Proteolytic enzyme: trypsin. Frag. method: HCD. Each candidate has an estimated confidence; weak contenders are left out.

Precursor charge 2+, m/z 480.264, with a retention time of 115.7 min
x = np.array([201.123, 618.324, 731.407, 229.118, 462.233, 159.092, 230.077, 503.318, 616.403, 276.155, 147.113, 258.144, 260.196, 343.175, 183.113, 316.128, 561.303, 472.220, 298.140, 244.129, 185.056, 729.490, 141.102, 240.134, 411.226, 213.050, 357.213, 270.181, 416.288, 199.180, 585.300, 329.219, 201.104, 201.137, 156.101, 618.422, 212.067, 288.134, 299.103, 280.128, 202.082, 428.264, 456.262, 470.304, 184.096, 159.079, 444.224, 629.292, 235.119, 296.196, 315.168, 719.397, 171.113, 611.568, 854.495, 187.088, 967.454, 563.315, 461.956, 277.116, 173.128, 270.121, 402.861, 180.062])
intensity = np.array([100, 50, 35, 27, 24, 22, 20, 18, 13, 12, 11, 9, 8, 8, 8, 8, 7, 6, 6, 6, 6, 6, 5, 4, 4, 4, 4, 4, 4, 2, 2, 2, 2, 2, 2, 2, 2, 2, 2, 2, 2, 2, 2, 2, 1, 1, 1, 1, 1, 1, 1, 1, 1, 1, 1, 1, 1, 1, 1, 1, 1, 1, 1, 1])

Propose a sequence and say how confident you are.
{"DLIGVWEK": "99%"}

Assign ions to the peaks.
147.11 [y1], 159.09 [imm W], 171.11 [internal IG], 201.12 [a2], 229.12 [b2], 258.14 [y2-H2O], 270.18 [internal IGV], 276.16 [y2], 288.13 [internal WE-CO], 316.13 [internal WE], 343.18 [internal GVW], 444.22 [y3-H2O], 456.26 [internal IGVW], 462.23 [y3], 472.22 [internal GVWE], 561.30 [y4], 618.32 [y5], 731.41 [y6]
Likely also present: DNLLSGVLK, 2+, precursor 479.78. Ions: 230.08 [b2], 260.20 [y2], 416.29 [y4], 503.32 [y5], 616.40 [y6], 729.49 [y7]